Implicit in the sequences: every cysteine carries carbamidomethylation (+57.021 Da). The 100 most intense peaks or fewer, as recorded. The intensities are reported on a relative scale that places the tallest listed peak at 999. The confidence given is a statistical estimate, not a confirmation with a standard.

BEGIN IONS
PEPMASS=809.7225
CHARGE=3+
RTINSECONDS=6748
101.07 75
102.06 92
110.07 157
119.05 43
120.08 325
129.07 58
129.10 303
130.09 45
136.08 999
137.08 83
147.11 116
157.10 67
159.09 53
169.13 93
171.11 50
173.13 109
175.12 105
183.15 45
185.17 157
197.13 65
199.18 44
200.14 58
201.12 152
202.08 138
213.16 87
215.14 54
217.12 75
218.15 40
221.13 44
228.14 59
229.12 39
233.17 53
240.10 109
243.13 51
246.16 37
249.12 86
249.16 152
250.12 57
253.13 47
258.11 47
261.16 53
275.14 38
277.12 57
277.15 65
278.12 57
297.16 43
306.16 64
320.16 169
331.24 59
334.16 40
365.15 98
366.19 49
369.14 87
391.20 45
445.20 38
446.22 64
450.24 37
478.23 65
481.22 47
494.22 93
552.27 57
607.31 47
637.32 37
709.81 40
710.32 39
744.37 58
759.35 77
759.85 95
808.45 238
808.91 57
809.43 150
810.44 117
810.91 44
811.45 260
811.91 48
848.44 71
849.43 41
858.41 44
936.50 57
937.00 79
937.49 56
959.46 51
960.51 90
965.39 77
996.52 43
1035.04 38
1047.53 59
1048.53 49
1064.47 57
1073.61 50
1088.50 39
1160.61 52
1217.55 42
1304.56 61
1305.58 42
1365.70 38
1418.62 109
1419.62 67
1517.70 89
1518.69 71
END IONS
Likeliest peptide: GVYLSNYIVNSEETNHLGMMR
Match confidence: high, 99%
PTMs: none | Molecular formula: C104H163N29O34S2 | Monoisotopic mass: 2426.1359 Da | Error: +4.0 ppm | Bonds covered: 13 of 20 | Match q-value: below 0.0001 | Source protein: Arf family guanine nucleotide exchange factor (CAALFM_C703480WA, A0A1D8PRB9) | Organism: Candida albicans | Neutral mass: 2426.146 Da | Residues the ladder does not order: G1-V2, L4-I8, N10-S11, G18-M19
Interpreted peaks: 175.12 y1+ +R, 306.16 y2+ +M, 494.22 y4+ +GM, 607.31 y5+ +L, 744.37 y6+ +H, 858.41 y7+ +N, 959.46 y8+ +T, 1088.50 y9+ +E, 1217.55 y10+ +E, 1418.62 y12+ +NS, 709.81 y12++, 1517.70 y13+ +V, 759.35 y13++, 157.10 b2+ +GV, 320.16 b3+ +Y, 129.10 a2+, 365.15 int SNY, 391.20 int NYI, 478.23 int YLSN, 102.06 imm. E, 110.07 imm. H, 136.08 imm. Y, 137.08 imm. Y iso1, 710.32 y12++ iso1, 759.85 y13++ iso1, 1419.62 y12+ iso1

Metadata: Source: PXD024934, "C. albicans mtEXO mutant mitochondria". Sample origin: Candida albicans. The sample: material: isolated mitochondria; extract: FASP trypsin digest. Proteolytic enzyme: trypsin. Instrument and fragmentation method: LTQ Orbitrap Elite, HCD.